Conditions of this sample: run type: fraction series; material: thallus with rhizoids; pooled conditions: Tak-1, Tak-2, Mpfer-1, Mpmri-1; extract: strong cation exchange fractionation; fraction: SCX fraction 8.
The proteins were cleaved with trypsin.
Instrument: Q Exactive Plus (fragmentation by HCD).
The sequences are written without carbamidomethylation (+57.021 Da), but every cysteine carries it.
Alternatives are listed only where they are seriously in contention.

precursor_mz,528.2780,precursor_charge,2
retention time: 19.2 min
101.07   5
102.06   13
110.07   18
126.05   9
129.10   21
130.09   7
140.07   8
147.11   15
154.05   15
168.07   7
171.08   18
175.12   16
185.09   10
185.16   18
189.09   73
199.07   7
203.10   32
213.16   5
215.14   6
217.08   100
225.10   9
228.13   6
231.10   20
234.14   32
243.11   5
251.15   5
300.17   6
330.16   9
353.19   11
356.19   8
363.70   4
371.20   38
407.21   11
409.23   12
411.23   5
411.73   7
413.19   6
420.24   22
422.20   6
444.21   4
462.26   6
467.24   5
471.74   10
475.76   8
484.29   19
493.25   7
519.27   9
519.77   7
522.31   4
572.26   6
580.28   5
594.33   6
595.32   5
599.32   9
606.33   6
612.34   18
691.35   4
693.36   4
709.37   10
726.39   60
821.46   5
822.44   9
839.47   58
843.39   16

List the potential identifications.
SELNQLHSK [99%]

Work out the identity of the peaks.
101.07 (Q immonium); 102.06 (E immonium); 110.07 (H immonium); 129.10 (y1-H2O); 130.09 (y1-NH3); 147.11 (y1); 189.09 (a2); 199.07 (b2-H2O); 217.08 (b2); 225.10 (internal-HS); 228.13 (internal-LN); 234.14 (y2); 243.11 (internal-NQ); 251.15 (internal-LH); 330.16 (b3); 353.19 (y3-H2O); 356.19 (internal-LNQ); 363.70 (y6^2); 371.20 (y3); 411.23 (y7-H2O^2); 411.73 (y7-NH3^2); 420.24 (y7^2); 444.21 (b4); 475.76 (y8-H2O^2); 484.29 (y4); 493.25 (internal-NQLH); 519.27 (parent-H2O^2); 519.77 (parent-NH3^2); 572.26 (b5); 594.33 (y5-H2O); 595.32 (y5-NH3); 612.34 (y5); 709.37 (y6-NH3); 726.39 (y6); 821.46 (y7-H2O); 822.44 (y7-NH3); 839.47 (y7)

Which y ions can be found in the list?
y1, y2, y3, y4, y5, y6 and y7.

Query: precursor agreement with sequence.
We calculate m/z 528.2776, so the error is +0.7 ppm.